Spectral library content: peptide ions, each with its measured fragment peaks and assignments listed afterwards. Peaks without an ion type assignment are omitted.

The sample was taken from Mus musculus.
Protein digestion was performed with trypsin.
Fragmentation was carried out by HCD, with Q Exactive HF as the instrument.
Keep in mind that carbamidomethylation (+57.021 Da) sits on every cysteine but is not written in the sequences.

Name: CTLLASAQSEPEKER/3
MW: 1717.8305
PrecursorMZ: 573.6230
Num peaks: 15
133.043 19 a1
175.119 74 y1
234.091 28 a2
244.075 28 b2-H2O
262.086 18 b2
357.159 24 b3-H2O
375.170 17 b3
432.257 26 y3
658.353 100 y5
729.389 12 y13++
874.426 58 y7
1002.486 17 y8
1073.522 17 y9
1160.551 12 y10
1231.591 12 y11
Conf.: 90%

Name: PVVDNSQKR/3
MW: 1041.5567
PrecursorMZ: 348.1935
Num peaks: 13
112.087 14 R-NH3 immonium
158.093 29 y1-NH3
169.134 39 a2
175.119 100 y1
197.129 13 b2
303.214 12 y2
316.678 6 y5++
431.273 6 y3
518.307 11 y4
615.322 7 y5-NH3
632.348 23 y5
730.350 9 y6-NH3
747.376 39 y6
Conf.: 99%

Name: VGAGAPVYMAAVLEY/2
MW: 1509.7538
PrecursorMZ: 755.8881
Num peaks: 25
129.103 22 a2
136.076 69 Y immonium
157.098 14 b2
182.082 62 y1
186.087 10 internal GAG
242.150 14 internal AAV
257.125 30 internal GAGA
268.166 7 internal APV
274.122 7 internal MAA
284.197 7 internal AVL
293.113 100 y2-H2O
311.124 7 y2
328.198 14 a5
356.193 12 b5
360.192 40 internal PVY
366.148 9 internal YMA
453.246 10 b6
491.233 22 internal PVYM
552.315 11 b7
562.270 29 internal PVYMA
633.308 44 internal PVYMAA
715.379 24 b8
846.419 20 b9
917.457 19 b10
988.494 23 b11
Conf.: 99%